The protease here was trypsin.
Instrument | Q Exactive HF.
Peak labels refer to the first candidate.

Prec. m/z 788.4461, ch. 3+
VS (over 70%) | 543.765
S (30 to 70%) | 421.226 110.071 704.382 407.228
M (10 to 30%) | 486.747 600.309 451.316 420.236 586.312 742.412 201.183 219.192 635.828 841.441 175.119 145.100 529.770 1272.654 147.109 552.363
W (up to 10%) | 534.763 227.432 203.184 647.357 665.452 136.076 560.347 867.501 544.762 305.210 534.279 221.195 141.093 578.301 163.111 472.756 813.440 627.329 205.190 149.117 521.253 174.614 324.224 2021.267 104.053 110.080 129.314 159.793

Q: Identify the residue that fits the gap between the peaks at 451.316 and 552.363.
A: Peak-to-peak difference 101.047; matches threonine (T), residue mass 101.048.

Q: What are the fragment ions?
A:
y1	451.316
y2	552.363
y3	665.452
y5	867.501
b1	420.236
b3	534.279
b4	647.357
b5	704.382
b6	841.441
b6^2+	421.226
b7^2+	486.747
b8^2+	543.765
b9^2+	600.309
b10^2+	635.828
y3-H2O^2+	324.224
b8-H2O^2+	534.763
immonium M	104.053
immonium H	110.071
tag ion	305.210

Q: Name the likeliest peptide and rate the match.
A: (+304.21)-N(+0.98)GGLGHMNIALLSDLTK(+304.21) (very high, 99%)